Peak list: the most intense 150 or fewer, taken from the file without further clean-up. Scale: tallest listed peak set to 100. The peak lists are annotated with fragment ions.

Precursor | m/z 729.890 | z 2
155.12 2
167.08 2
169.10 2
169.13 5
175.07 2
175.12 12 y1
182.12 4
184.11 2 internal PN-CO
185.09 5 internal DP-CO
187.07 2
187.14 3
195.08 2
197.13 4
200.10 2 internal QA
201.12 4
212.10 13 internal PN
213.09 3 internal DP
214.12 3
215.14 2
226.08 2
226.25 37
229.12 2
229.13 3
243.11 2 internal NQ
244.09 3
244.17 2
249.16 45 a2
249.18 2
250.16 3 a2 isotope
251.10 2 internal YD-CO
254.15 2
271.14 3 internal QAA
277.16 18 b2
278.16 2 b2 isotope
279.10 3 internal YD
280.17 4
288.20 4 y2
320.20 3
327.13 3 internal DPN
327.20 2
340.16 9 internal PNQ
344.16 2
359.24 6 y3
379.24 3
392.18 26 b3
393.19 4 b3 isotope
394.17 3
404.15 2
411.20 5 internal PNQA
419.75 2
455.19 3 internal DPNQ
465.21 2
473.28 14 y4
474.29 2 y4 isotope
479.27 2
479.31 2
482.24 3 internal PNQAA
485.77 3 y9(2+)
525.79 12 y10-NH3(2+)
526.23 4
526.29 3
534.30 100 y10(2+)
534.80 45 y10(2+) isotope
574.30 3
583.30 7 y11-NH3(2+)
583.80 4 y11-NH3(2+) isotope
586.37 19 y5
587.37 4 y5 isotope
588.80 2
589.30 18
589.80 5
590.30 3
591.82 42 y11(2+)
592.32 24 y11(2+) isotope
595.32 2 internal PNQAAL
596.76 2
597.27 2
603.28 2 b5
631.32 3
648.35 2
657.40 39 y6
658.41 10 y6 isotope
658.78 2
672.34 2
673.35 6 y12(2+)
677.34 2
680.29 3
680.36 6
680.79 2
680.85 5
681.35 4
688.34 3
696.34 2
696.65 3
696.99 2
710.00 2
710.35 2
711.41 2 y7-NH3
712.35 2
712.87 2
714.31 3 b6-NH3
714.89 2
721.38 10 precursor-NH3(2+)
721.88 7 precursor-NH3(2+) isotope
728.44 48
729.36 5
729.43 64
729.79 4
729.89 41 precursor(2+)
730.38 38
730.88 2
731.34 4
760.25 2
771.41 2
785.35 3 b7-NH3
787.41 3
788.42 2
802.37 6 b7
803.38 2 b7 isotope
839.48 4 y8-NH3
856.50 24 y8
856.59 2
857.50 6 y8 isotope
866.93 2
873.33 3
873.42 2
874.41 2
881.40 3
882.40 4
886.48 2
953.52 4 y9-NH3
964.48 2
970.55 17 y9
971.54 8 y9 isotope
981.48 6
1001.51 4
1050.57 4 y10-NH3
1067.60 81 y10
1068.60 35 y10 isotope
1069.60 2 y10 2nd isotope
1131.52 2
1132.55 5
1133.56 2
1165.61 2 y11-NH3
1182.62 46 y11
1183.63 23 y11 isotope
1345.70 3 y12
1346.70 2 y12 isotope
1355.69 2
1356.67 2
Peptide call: LYDPNQAALNALR (99%)
Chemical formula: C64H103N19O20
Monoisotopic mass: 1457.7627 Da
Backbone bonds with an ion: 11 of 12
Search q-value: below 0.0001
Order not fixed by the main ion series: Q6-A7

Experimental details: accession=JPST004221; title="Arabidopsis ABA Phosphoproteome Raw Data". Derived from Arabidopsis thaliana. Sample details: strain: Col-0; genotype: wild type; material: root; treatment: abscisic acid (ABA); dose: 50 µM; time: 0 min; extract: phosphopeptide enrichment (HAMMOC). For digestion, trypsin was used. These are HCD spectra acquired on Q Exactive.